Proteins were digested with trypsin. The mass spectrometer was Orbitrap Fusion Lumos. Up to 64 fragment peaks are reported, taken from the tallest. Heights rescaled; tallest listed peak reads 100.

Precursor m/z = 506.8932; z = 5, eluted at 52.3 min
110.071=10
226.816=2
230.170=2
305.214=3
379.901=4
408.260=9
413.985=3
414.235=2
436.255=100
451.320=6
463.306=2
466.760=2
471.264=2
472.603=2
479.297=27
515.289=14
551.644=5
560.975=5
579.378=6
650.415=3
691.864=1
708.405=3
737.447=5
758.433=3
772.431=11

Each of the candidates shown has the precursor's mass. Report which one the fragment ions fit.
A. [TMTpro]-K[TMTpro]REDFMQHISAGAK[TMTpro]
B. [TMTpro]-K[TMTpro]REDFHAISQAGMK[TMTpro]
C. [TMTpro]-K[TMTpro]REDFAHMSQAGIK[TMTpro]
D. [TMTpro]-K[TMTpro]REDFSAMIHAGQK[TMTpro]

Option: A; peptide: [TMTpro]-K[TMTpro]REDFMQHISAGAK[TMTpro]. Matched fragment ions of the b and y series: 10 for A, 2 for B, 2 for C and 4 for D.

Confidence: almost certain, 99%
Peak assignments:
b7(3+) 515.289
b7(2+) 772.431
Imm-H 110.071
y1 451.320
y3 579.378
y5 737.447
b8(3+) 560.975
b4(3+) 379.901
y4 650.415
b6(2+) 708.405
whole tag 305.214
b6(3+) 472.603